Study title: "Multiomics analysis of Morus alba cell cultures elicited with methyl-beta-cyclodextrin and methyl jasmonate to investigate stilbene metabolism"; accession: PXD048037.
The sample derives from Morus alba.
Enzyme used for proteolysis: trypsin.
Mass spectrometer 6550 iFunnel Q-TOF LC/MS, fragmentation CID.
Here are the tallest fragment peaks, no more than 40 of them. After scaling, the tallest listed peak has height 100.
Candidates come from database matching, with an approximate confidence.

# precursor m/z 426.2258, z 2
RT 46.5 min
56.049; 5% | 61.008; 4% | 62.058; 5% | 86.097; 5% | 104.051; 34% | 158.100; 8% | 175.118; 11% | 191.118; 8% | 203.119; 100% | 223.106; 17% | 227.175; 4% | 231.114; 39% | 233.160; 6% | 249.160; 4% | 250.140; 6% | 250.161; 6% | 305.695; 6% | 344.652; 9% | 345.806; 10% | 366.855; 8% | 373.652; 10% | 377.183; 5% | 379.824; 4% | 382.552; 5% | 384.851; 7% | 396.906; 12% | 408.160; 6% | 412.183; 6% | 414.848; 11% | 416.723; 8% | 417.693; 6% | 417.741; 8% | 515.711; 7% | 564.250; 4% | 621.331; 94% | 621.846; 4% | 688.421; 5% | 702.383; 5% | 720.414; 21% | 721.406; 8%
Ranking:
#1 MVDAFLR [strong]
Mods: none | Monoisotopic mass: 850.4371 Da | Mass error: -0.1 ppm | Share of listed intensity explained: 55% | Cleavages seen: 3 of 6 | Neutral mass: 850.437 Da | Order not fixed by the main ion series: M1-V2, D3-F5
Annotation:
203.12: a2
621.33: y5
231.11: b2
104.05: imm. M
175.12: y1
86.10: imm. L/I
702.38: y6-H2O
564.25: b5